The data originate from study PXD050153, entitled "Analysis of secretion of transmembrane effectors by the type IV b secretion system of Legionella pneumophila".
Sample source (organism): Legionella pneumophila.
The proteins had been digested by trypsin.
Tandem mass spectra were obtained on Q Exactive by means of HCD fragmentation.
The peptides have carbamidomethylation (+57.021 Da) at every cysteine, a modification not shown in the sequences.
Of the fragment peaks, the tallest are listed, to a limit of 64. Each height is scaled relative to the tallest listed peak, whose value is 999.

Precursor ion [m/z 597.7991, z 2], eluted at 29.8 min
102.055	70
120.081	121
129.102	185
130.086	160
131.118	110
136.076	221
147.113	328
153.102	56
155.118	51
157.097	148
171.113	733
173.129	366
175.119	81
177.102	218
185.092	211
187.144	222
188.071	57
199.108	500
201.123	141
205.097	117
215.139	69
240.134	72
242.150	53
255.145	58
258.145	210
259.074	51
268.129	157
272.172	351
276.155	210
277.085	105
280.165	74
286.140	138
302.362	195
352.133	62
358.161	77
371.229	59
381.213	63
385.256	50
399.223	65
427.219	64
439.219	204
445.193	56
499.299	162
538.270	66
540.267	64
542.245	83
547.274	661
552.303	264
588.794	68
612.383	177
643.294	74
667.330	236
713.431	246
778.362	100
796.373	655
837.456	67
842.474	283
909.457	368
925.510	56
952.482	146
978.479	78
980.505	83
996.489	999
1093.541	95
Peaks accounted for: imm. E (102.06), y1-H2O (129.10), y1-NH3 (130.09), imm. Y (136.08), y1 (147.11), internal PS-CO (157.10), a2 (171.11), internal SI-CO (173.13), internal PS (185.09), b2 (199.11), internal SI (201.12), a3 (258.15), b3-H2O (268.13), y2 (276.16), b3 (286.14), internal IED (358.16), a4 (371.23), b4-H2O (381.21), b4 (399.22), internal PSIE (427.22), y3 (439.22), internal SIED (445.19), y9-H2O++ (538.27), internal PSIED (542.25), y9++ (547.27), y4 (552.30), p-H2O++ (588.79), b6 (643.29), y5 (667.33), y6-H2O (778.36), y6 (796.37), y7 (909.46), y8-H2O (978.48), y8 (996.49), y9 (1093.54)
Top candidate: TPSIEDLYEK
Conf.: 0.99
Mods: none
Chemical formula: C53H83N11O20
Precursor mass error: +1.7 ppm
Cleavages seen: 9 of 9
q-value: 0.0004
Measured neutral mass: 1193.584 Da